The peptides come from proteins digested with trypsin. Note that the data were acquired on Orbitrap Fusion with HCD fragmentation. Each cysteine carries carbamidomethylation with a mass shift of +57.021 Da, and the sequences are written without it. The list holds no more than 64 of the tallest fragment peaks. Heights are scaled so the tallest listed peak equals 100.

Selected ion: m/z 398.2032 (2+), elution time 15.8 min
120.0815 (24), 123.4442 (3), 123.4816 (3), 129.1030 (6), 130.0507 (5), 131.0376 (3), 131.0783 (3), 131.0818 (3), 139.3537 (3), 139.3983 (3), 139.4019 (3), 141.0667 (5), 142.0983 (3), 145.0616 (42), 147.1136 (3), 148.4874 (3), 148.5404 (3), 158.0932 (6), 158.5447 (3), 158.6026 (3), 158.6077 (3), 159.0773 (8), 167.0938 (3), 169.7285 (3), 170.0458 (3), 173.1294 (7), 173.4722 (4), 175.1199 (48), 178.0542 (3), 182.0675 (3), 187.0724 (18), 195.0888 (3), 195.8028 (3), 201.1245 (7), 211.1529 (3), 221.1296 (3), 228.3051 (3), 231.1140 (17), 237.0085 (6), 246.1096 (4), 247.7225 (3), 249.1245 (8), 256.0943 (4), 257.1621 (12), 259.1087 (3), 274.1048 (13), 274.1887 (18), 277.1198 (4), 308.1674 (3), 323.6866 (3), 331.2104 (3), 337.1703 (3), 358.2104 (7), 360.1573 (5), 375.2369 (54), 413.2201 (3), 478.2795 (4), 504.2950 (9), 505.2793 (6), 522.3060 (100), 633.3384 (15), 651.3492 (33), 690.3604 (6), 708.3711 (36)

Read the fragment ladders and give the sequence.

The precursor is at m/z 398.2032, its charge is 2+, and its neutral mass is 794.392 Da.

The y-ion series, read from the C-terminus, with a start of 19.018 (water plus a proton):
y1 175.1199: +156.1021 = R
y2 274.1887: +99.0688 = V
y3 375.2369: +101.0482 = T
y4 522.3060: +147.0691 = F
y5 651.3492: +129.0432 = E
y6 708.3711: +57.0219 = G
Difference between MH+ and the last y ion: 87.03 = S

b series, read from the N-terminus, beginning at a proton (1.007):
b2 145.0616: +144.0543 = tentatively G + S, order unknown
b3 274.1048: +129.0432 = E

This spectrum was matched to SGEFTVR, which has a computed mass of 794.392 Da.

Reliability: confident, 99%
Interpreted peaks: 522.3060 y4; 375.2369 y3; 175.1199 y1; 145.0616 b2; 708.3711 y6; 651.3492 y5; 120.0815 immonium F; 274.1887 y2; 187.0724 internal-GE; 231.1140 internal-FT-H2O; 633.3384 y5-H2O; 274.1048 b3; 257.1621 y2-NH3; 504.2950 y4-H2O; 159.0773 internal-GE-CO; 249.1245 internal-FT; 173.1294 internal-TV-CO; 201.1245 internal-TV; 358.2104 y3-NH3; 505.2793 y4-NH3; 158.0932 y1-NH3; 690.3604 y6-H2O; 256.0943 b3-H2O; 246.1096 a3; 277.1198 internal-EF; 259.1087 internal-EF-H2O; 221.1296 internal-FT-CO